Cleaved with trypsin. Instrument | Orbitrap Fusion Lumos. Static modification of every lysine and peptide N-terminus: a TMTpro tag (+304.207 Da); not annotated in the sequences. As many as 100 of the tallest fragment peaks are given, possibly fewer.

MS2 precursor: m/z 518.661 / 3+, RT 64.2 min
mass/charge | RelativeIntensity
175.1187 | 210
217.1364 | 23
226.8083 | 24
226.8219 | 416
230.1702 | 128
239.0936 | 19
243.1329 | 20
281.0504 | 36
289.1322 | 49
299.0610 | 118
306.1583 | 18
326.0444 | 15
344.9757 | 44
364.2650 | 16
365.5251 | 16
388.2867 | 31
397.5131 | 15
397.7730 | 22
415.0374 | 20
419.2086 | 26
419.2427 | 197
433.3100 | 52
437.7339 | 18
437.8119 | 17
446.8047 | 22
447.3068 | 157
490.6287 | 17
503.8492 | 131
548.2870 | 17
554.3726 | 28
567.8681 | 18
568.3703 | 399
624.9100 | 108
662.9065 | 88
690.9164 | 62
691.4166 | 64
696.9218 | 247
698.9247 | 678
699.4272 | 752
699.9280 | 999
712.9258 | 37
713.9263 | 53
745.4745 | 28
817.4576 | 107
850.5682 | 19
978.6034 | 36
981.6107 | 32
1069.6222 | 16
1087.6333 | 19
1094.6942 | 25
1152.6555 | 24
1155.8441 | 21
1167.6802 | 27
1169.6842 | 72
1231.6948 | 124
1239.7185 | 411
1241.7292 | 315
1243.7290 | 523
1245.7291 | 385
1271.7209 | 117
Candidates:
#1 KGVIELMR, probability 99%
Mods: only the fixed ones; Formula: C57[13C]14H126N14[15N]4O17S; Bonds covered: 7 of 7; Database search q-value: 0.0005; Observed mass: 1552.961 Da
Fragment assignments:
mz,ion
175.12,y(1)
289.13,y(2)-NH3
306.16,y(2)
397.77,b(2)^2
419.24,y(3)
447.31,b(3)^2
503.85,b(4)^2
548.29,y(4)
568.37,b(5)^2
624.91,b(6)^2
817.46,y(7)